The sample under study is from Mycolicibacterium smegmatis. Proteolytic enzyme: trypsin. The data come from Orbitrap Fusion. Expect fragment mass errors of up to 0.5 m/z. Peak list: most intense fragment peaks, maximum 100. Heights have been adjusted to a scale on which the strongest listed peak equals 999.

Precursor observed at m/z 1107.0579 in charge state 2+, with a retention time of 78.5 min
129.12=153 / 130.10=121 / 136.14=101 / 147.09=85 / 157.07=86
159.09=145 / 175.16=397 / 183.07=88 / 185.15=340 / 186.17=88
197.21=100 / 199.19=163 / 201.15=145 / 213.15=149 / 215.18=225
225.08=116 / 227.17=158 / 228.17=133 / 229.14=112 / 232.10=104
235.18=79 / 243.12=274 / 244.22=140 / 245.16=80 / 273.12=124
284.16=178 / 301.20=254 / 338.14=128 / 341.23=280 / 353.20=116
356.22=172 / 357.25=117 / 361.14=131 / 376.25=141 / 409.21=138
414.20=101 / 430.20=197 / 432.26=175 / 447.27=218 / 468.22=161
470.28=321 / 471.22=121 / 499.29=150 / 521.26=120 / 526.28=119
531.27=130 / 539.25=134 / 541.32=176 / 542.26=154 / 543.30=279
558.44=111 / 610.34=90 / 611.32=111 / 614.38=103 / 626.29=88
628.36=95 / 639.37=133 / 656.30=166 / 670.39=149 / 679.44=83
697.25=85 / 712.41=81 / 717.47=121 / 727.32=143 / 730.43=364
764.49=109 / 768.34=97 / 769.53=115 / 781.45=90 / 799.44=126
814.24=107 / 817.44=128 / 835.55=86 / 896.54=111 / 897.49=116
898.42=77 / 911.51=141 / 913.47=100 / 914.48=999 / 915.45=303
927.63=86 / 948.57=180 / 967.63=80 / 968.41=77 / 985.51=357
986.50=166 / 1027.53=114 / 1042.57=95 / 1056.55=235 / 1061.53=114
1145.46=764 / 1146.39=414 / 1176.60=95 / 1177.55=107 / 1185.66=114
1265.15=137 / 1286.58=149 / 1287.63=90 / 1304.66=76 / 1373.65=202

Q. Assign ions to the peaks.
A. 914.48 = y(10), 730.43 = y(8), 985.51 = y(11), 915.45 = y(10) iso1, 341.23 = b(3), 1056.55 = y(12), 447.27 = y(5), 1373.65 = y(15), 430.20 = y(5)-NH3, 656.30 = b(5), 986.50 = y(11) iso1, 199.19 = a(2), 227.17 = b(2), 129.12 = y(1)-H2O, 499.29 = a(4), 1286.58 = y(14), 201.15 = y(2)-NH3, 159.09 = imm. W, 376.25 = y(4), 639.37 = b(5)-NH3, 817.44 = y(9), 799.44 = y(9)-H2O, 897.49 = y(10)-NH3, 769.53 = b(6), 1185.66 = y(13), 628.36 = a(5), 1287.63 = y(14) iso1, 927.63 = b(8), 147.09 = y(1), 712.41 = y(8)-H2O, 898.42 = y(10)-NH3 iso1

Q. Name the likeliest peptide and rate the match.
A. LINWELASTEAAPSPADASAAK
Confidence in the match: 0.99

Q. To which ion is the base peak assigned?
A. The m/z 914.48 peak is y(10), meaning the last 10 residues (PSPADASAAK), charge 1+.

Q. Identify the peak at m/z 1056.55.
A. Ion: y(12). m/z: 1056.55. Corresponds to the last 12 residues (AAPSPADASAAK), charge 1+.

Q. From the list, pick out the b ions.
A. b2, b3, b5, b6 and b8.

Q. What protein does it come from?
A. Acyl-CoA dehydrogenase (MSMEG_5906, A0R4P4), residues 298 to 319.